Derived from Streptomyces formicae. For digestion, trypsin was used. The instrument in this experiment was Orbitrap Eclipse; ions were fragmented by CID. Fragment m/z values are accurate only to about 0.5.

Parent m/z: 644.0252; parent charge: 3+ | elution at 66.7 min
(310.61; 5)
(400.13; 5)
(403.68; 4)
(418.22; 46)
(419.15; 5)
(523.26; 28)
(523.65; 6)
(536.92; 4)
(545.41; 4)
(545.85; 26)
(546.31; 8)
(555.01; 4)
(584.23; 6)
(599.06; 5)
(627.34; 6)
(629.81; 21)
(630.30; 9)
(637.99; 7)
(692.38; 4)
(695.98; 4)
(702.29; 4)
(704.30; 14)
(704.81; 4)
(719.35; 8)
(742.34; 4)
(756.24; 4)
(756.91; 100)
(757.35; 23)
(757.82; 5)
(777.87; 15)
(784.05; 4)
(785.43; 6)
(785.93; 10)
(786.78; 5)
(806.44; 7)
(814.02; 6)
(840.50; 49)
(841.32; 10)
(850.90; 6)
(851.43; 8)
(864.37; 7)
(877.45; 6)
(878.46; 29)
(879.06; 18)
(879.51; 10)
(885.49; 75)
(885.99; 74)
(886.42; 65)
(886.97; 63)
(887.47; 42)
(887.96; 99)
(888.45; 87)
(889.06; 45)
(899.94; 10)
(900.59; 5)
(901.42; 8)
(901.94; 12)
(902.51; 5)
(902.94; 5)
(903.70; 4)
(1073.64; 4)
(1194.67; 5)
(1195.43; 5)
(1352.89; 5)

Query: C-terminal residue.
Arginine, written R.

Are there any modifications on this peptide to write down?
Yes, report a TMTpro tag on the N-terminus.

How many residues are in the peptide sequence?
14 residues.

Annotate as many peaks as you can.
418.22 = y3 | 840.50 = y7 | 704.30 = y12 2+ | 777.87 = y13 2+ | 523.26 = b2 | 719.35 = b4 | 806.44 = b5 | 545.85 = b7 2+ | 692.38 = b10 2+ | 756.91 = b11 2+ | 785.93 = b12 2+ | 878.46 = b13 2+ | 400.13 = y3-H2O | 627.34 = y5-NH3 | 1073.64 = b7-NH3 | 419.15 = y3 isotope | 841.32 = y7 isotope

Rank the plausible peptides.
[+304.2071]-AFPVSQRPVPEGWR [near certain]

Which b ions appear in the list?
b2, b4, b5, b7, b10, b11, b12 and b13.